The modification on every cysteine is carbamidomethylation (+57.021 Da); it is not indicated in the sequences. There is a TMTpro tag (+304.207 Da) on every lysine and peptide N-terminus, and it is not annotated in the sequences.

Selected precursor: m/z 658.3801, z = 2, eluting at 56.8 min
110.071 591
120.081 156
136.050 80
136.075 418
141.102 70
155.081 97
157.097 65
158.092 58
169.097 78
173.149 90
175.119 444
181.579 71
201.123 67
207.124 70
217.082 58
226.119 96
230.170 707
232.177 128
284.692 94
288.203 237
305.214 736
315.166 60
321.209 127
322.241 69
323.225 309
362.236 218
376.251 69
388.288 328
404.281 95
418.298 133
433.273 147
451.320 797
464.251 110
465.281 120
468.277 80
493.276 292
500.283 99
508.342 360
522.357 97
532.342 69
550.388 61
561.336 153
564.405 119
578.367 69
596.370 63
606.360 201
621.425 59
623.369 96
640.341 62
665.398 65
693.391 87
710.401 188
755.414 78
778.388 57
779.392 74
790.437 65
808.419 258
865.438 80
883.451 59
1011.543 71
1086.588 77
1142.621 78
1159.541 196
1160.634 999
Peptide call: GMLSDGK
Probability correct: 99%
Alternative assignments: none in contention
Molecular formula: C44[13C]14H100N10[15N]4O17S | Theoretical neutral mass: 1314.7463 Da | Precursor mass error: -0.5 ppm | Intensity explained: 32% | Bond coverage: 6 of 6 | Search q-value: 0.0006 | Source protein: Peptidyl-prolyl cis-trans isomerase FKBP5 (Fkbp5, Q64378) | Organism: Mus musculus | Measured neutral mass: 1314.746 Da | Order taken from the database: none
Marked peaks:
110.071 591 none
120.081 156 none
136.050 80 none
136.075 418 none
141.102 70 none
155.081 97 none
157.097 65 none
158.092 58 none
169.097 78 none
173.149 90 none
175.119 444 none
181.579 71 none
201.123 67 none
207.124 70 none
217.082 58 none
226.119 96 none
230.170 707 none
232.177 128 none
284.692 94 none
288.203 237 none
305.214 736 tag ion
315.166 60 none
321.209 127 none
322.241 69 none
323.225 309 none
362.236 218 b1
376.251 69 none
388.288 328 none
404.281 95 none
418.298 133 none
433.273 147 none
451.320 797 y1
464.251 110 none
465.281 120 a2
468.277 80 none
493.276 292 b2
500.283 99 none
508.342 360 y2
522.357 97 none
532.342 69 none
550.388 61 none
561.336 153 none
564.405 119 none
578.367 69 a3
596.370 63 none
606.360 201 b3
621.425 59 none
623.369 96 y3
640.341 62 none
665.398 65 a4
693.391 87 b4
710.401 188 y4
755.414 78 none
778.388 57 none
779.392 74 none
790.437 65 none
808.419 258 b5
865.438 80 b6
883.451 59 none
1011.543 71 none
1086.588 77 none
1142.621 78 none
1159.541 196 none
1160.634 999 none

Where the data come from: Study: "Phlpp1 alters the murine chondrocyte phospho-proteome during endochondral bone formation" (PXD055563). Organism(s): Mus musculus. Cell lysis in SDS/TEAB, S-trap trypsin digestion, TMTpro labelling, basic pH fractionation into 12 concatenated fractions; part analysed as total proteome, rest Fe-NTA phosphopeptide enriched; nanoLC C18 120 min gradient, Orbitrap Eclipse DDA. Sample details: material: chondrocytes; extract: total protein (unenriched); fraction: 08. Digest: trypsin.